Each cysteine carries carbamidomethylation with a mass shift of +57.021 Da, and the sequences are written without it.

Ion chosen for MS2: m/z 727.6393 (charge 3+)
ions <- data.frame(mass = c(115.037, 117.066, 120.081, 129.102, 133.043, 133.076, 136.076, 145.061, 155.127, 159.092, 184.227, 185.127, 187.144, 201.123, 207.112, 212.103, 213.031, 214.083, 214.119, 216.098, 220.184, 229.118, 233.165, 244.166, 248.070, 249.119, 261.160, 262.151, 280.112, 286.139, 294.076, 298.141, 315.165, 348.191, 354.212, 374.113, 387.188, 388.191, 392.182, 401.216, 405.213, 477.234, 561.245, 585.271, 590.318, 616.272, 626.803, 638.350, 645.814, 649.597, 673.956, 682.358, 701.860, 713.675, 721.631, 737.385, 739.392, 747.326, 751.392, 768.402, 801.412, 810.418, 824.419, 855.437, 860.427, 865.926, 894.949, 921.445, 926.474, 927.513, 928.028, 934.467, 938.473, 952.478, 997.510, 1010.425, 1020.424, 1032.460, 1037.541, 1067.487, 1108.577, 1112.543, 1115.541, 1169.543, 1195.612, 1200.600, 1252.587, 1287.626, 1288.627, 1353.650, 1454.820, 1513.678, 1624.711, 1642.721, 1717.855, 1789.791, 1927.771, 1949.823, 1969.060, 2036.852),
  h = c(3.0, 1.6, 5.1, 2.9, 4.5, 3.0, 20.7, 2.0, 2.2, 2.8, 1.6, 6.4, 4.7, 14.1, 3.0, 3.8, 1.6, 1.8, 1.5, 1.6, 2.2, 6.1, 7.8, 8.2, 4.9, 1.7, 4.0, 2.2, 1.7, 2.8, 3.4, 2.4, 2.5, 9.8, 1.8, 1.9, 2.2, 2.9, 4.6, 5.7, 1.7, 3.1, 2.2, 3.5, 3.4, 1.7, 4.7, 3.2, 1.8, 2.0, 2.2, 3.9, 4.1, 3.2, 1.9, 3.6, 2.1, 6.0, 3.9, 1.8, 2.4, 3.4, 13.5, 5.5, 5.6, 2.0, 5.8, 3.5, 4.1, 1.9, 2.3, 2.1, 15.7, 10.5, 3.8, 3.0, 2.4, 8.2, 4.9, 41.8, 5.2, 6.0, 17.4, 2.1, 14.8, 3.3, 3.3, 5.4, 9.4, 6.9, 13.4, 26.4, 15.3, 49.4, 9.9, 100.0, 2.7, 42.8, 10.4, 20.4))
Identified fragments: 117.066 is a2 | 120.081 is F immonium | 133.043 is C(cam) immonium | 136.076 is Y immonium | 145.061 is b2 | 185.127 is y1 | 214.083 is b3-18 | 216.098 is internal QS | 233.165 is internal FL-28 | 248.070 is internal SC | 261.160 is internal FL | 348.191 is y2 | 374.113 is b4-18 | 477.234 is y3 | 590.318 is y4 | 626.803 is y9(2+) | 721.631 is parent-18(3+) | 737.385 is y5 | 824.419 is y6 | 934.467 is y7-18 | 952.478 is y7 | 1010.425 is y15-17(2+) | 1115.541 is y8 | 1353.650 is y10 | 1513.678 is y11 | 1624.711 is y12-18 | 1642.721 is y12 | 1789.791 is y13 | 1949.823 is y14 | 2036.852 is y15
First choice: GSSCFECTHYQSFLEYR[+10.0083] [99%]
Modifications: a heavy SILAC label on R17 | Formula: C88[13C]6H131N21[15N]4O31S2 | Mass error: -0.3 ppm | Matched intensity: 54% | Bond coverage: 15 of 16 | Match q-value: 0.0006 | Protein: Catechol O-methyltransferase (COMT, P21964) | Position in protein: 235-251 | Precursor neutral mass: 2179.896 Da | Order not shown by the fragments: G1-S2

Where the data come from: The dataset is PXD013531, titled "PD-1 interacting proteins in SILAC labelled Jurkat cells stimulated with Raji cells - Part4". Biological source: Homo sapiens. Recorded for this sample: strain: Jurkat T cells with heavy-labelled Raji B cells; material: PD-1-OST affinity-purified complexes from cell lysate; extract: Strep-Tactin affinity purification. Digest: trypsin. MS/MS acquired on Orbitrap Fusion Lumos. Charge deconvolution was applied to those fragments whose charge was readable.